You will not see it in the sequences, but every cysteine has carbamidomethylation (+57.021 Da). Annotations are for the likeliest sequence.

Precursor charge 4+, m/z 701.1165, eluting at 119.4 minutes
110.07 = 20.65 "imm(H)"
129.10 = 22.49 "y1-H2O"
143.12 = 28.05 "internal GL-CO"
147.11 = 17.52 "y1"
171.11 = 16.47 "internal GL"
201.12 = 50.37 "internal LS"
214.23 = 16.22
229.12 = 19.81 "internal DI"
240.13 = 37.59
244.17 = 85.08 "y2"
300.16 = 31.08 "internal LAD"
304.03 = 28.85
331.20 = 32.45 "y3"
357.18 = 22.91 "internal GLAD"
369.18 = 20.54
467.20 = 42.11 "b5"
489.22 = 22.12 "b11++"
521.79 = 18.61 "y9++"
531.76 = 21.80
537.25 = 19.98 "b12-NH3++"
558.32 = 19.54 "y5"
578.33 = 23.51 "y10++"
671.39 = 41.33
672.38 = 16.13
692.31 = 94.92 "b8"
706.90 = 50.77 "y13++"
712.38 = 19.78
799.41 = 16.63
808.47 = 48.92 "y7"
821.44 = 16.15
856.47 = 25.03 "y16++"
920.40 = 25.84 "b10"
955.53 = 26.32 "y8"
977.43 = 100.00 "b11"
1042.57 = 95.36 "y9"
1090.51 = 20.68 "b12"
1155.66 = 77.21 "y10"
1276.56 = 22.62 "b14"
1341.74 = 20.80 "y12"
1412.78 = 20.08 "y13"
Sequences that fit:
* ANSGHPGAPMGLADIASVLSFHLNLSPK	0.99
PTMs: none; Elemental formula: C124H197N35O37S; Error: +1.4 ppm; Intensity explained: 83%; Backbone bonds with an ion: 16 of 27; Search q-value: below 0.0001; From protein: Transketolase (tktA, A0AAI8MN88); Taxon: Helicobacter cinaedi

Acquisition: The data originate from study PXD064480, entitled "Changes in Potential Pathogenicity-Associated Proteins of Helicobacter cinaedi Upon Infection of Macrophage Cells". Sampled organism(s): Helicobacter cinaedi CCUG 18818 = ATCC BAA-847. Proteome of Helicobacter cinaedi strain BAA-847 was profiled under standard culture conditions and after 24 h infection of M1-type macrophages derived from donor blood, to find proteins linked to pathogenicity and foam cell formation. Recorded for this sample: strain: ATCC BAA-847. The digest was prepared with trypsin. Data acquired on Q Exactive HF.